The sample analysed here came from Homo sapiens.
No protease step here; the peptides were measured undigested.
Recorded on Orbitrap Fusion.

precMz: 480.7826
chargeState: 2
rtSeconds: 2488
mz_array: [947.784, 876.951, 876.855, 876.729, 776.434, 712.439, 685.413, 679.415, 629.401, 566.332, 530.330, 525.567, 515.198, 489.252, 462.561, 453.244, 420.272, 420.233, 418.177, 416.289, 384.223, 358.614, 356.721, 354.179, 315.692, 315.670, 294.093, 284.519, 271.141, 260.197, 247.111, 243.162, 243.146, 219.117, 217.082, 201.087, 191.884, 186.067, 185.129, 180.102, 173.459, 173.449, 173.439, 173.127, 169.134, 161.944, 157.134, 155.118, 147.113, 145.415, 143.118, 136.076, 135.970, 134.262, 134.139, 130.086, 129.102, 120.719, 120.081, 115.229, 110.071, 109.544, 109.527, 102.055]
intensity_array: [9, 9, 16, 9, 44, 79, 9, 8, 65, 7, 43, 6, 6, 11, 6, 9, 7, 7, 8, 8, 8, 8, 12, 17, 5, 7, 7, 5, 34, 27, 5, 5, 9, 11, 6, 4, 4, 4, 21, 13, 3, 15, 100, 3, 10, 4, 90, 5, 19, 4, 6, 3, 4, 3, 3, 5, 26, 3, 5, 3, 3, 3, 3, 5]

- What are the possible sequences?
  ALM[+15.9949]VNGVLK
Certainty: firm, 99%

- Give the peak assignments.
  - y1-18, 129.102
- y1-17, 130.086
- y1, 147.113
- a2, 157.134
- b2, 185.129
- y2, 260.197
- internal VNG, 271.141
- internal NGVL, 384.223
- y4, 416.289
- internal M[+15.9949]VNG, 418.177
- y5, 530.330
- y6, 629.401
- y7-64, 712.439
- y7, 776.434

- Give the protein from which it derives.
  SWI/SNF-related matrix-associated actin-dependent regulator of chromatin subfamily A member 4 (SMARCA4, P51532), residues 747 to 755.

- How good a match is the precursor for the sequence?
  Compared with the calculated m/z (480.7810), the error amounts to +3.4 ppm.

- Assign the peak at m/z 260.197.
  At m/z 260.197: y2, corresponding to the last 2 residues (LK), charge 1+.

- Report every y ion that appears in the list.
  y1, y2, y4, y5, y6 and y7.